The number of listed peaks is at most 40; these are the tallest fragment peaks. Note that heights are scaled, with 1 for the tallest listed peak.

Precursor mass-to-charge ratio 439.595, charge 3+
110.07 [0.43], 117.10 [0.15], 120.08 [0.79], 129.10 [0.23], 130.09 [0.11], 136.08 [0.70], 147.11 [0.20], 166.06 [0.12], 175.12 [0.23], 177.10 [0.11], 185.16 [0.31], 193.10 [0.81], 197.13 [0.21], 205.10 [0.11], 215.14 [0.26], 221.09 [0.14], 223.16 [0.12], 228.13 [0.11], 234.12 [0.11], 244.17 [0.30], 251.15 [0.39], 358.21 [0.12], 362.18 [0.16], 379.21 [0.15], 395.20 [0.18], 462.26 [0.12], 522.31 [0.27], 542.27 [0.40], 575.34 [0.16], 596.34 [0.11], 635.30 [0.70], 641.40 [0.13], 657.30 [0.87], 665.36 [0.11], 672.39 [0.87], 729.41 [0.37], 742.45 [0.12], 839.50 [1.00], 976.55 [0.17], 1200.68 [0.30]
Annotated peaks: immonium H (110.07), y1-H2O (129.10), y1-NH3 (130.09), y1 (147.11), b2 (228.13), y2 (244.17), y3 (358.21), internal QLH (379.21), internal PTGLIN (596.34), y6 (641.40), y7 (742.45), y8 (839.50), y9 (976.55), y11-NH3 (1200.68)
Putative IDs:
1. VQLHPTGLINPK (very high, 99%)
Modifications: none
Molecular formula: C60H101N17O16
Precursor neutral mass: 1315.763 Da

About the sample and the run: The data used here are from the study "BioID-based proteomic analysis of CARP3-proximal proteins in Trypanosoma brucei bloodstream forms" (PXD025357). Sample origin: Trypanosoma brucei. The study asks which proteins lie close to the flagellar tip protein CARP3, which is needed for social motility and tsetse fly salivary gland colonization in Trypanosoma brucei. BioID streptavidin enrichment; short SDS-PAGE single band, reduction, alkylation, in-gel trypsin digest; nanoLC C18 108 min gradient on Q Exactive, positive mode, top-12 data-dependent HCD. Sample details: material: cells; time: bloodstream form. Enzyme used for proteolysis: trypsin. Spectra from Q Exactive. Processing: isotope clusters collapsed and converted to charge 1; other peaks left as measured.